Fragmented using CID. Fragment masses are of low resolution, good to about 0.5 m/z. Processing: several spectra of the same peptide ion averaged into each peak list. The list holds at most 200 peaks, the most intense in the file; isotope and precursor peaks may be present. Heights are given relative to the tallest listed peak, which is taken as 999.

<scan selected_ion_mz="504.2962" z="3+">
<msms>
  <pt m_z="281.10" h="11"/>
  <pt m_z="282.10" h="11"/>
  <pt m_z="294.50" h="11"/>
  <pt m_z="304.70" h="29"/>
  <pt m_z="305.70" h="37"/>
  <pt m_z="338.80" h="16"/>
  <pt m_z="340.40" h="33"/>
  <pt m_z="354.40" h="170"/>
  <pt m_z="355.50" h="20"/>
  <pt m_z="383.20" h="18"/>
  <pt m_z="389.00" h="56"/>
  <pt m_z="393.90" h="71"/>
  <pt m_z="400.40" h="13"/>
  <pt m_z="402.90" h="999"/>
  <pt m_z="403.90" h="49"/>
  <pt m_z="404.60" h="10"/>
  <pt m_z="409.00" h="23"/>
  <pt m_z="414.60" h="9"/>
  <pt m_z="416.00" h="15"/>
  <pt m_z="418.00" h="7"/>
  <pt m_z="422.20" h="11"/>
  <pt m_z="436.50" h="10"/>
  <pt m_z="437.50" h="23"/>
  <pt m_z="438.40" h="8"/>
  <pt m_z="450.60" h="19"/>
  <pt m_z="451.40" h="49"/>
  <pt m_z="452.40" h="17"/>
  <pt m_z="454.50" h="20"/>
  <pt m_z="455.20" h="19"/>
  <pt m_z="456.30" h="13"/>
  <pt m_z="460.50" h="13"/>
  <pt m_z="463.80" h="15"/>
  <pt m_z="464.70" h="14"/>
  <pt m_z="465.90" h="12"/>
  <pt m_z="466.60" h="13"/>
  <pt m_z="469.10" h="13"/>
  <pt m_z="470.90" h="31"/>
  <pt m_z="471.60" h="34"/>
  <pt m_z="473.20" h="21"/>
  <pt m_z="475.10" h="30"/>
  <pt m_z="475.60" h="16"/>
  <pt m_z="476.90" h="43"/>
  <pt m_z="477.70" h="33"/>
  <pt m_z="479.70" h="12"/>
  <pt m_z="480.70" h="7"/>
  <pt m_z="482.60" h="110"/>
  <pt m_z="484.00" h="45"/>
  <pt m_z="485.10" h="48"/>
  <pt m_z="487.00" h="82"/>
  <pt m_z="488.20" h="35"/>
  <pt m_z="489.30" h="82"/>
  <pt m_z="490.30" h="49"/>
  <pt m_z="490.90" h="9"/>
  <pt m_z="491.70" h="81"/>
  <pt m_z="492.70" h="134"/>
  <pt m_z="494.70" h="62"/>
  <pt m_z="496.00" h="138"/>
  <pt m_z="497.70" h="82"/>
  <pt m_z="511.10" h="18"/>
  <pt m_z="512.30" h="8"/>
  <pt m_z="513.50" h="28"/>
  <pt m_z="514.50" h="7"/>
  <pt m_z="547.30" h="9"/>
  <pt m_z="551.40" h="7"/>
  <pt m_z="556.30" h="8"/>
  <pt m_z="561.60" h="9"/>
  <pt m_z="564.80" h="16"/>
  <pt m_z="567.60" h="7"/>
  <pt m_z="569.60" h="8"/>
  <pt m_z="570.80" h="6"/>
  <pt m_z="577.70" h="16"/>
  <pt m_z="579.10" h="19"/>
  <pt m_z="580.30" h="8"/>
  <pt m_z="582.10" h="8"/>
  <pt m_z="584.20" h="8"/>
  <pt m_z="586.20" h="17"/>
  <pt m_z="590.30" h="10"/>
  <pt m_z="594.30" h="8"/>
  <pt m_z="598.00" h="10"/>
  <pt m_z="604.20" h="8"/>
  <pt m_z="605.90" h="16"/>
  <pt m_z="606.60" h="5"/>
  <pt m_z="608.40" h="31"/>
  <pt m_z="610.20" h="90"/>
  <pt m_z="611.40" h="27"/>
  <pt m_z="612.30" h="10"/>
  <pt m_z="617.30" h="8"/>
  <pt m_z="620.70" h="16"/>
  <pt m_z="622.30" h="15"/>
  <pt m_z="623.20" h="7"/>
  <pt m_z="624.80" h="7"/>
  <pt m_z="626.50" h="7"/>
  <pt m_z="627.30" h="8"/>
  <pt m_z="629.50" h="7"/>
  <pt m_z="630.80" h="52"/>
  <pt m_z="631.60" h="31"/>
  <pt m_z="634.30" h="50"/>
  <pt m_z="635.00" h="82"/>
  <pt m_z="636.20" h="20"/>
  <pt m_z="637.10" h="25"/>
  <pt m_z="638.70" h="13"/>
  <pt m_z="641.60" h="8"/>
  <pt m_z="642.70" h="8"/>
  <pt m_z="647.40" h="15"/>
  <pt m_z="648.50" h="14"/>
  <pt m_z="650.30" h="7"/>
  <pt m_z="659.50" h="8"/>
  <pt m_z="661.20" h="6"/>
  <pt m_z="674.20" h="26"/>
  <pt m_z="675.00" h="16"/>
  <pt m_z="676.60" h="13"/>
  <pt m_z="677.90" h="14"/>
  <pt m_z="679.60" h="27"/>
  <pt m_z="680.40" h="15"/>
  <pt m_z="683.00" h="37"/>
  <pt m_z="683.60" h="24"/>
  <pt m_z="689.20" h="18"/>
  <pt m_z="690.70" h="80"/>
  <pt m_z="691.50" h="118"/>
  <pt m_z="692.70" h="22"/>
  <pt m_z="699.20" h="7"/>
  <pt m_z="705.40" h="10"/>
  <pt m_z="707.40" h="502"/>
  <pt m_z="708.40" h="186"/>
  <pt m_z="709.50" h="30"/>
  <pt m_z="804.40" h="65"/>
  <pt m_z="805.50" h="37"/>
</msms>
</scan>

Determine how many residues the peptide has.
It has 14 residues.

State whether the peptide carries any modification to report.
Nope.

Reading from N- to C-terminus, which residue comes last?
Residue: lysine (K).

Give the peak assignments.
y6: 610.20
b5: 608.40
y7 2+ or b6 2+: 354.40
y8 2+ or b7 2+: 402.90
y10-H2O 2+ or b9-NH3 2+: 491.70
y7 or b6: 707.40

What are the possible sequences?
#1 RPEKPVPPPPPTAK: 99%

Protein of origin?
CD2-associated protein (Cd2ap, F1LRS8), residues 412 to 425.

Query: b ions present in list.
b5.

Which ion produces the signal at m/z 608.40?
m/z 608.40 is identified as b5, representing the first 5 residues (RPEKP), charge 1+.

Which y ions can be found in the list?
y6.